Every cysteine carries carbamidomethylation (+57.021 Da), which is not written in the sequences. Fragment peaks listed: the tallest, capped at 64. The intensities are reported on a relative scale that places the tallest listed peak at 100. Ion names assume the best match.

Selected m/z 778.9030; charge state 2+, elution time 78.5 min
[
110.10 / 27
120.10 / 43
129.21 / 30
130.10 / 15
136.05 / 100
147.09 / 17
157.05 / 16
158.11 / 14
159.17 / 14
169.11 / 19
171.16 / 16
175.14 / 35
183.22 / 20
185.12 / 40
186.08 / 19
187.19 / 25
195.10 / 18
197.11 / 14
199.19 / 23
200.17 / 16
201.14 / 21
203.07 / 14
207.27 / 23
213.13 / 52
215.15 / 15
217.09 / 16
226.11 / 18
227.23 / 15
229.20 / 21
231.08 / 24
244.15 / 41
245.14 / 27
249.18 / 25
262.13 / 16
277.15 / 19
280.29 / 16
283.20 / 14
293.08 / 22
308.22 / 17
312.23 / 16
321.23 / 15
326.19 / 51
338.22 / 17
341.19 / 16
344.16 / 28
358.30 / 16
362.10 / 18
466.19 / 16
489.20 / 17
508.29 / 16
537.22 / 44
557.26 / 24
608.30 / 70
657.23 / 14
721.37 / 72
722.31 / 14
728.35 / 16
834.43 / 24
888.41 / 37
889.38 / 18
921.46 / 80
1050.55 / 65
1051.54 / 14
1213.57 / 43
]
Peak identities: y1 +R = 175.14 | y2 +Y = 338.22 | y3 +Q = 466.19 | y4 +A = 537.22 | y5 +A = 608.30 | y6 +L = 721.37 | y7 +L = 834.43 | y8 +S = 921.46 | y9 +E = 1050.55 | y10 +Y = 1213.57 | b2 +ET = 231.08 | b3 +L = 344.16 | y1-H2O = 157.05 | b2-H2O = 213.13 | b3-H2O = 326.19 | b4-H2O = 489.20 | a2 = 203.07 | Y immonium = 136.05 | y6 isotope = 722.31 | y9 isotope = 1051.54
Top candidate: ETLYESLLAAQYR
Certainty: 99%
Modifications: none
Chemical formula: C70H109N17O23
Calculated mass: 1555.7882 Da
Precursor mass error: +2.1 ppm
Bond coverage: 11 of 12
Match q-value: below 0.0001

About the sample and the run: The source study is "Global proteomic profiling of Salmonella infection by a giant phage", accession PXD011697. Origin (species): Salmonella phage SPN3US. Sample conditions: material: cells; medium: M9CA medium with glucose. The proteins underwent trypsin digestion. What were the spectra measured on? Orbitrap Fusion Lumos. Fragment m/z values are accurate only to about 0.5.